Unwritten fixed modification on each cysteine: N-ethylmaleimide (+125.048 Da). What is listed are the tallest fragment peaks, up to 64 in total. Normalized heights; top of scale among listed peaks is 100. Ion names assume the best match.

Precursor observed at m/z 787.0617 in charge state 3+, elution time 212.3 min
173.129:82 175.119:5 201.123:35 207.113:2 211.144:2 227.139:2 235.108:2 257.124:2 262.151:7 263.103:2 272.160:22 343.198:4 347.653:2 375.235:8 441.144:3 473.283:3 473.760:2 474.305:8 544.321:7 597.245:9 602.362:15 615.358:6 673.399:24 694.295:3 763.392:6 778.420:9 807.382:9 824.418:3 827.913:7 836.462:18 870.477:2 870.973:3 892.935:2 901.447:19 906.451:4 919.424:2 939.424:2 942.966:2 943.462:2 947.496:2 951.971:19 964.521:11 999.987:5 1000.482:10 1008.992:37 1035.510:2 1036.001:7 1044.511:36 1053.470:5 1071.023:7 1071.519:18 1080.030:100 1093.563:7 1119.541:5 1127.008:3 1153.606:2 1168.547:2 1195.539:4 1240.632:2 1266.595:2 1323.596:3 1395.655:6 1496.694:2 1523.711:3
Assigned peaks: {"y1": 175.119, "y2": 262.151, "y3": 375.235, "y4": 474.305, "y5": 602.362, "y6": 673.399, "y7": 836.462, "y8": 964.521, "y9": 1093.563, "y10": 1240.632, "y12++": 763.392, "y13++": 827.913, "y14++": 901.447, "y15++": 951.971, "y16++": 1008.992, "y17++": 1044.511, "y18++": 1080.030, "b2": 201.123, "b3": 272.160, "b4": 343.198, "b10": 1119.541, "b12": 1395.655, "b13": 1523.711, "y8-NH3": 947.496, "y8-H2O++": 473.760, "y14-NH3++": 892.935, "y15-H2O++": 942.966, "y15-NH3++": 943.462, "y16-H2O++": 999.987, "y16-NH3++": 1000.482, "y17-H2O++": 1035.510, "y17-NH3++": 1036.001, "y18-H2O++": 1071.023, "y18-NH3++": 1071.519, "a2": 173.129, "int YA-CO": 207.113, "int YA": 235.108, "int AAN": 257.124}
Candidate sequences:
- SIAANTFEREFEQYAQVLSR: 99%
Modifications: none
Calculated monoisotopic mass: 2358.1604 Da
Error: +1.2 ppm
Matched intensity: 86%
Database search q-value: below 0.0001
Source protein: Tubulin-specific chaperone D (Tbcd, Q9VQ78)
Location: 36-55
Organism: Drosophila melanogaster
Residues whose order the peaks leave open: S1-I2, R9-E10
Further peaks fit a co-eluting peptide: RCPDPLVFDVNDPM[Oxidation]HLDFIYAAANLR [z=4] - y4 473.283, y5 544.321, b4 597.245, y6 615.358, b5 694.295, y7 778.420, b6 807.382, b7 906.451, y10 1153.606, b9 1168.547

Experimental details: Origin (species): Drosophila melanogaster. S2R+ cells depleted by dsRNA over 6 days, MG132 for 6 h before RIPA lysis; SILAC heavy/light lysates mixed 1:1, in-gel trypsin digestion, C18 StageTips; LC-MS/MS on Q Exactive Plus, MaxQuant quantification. Recorded for this sample: strain: S2R+; material: cells; genotype: control knockdown (lacZ dsRNA). Proteins were subjected to digestion with trypsin. The mass spectrometer used was Q Exactive Plus, with HCD as the fragmentation method.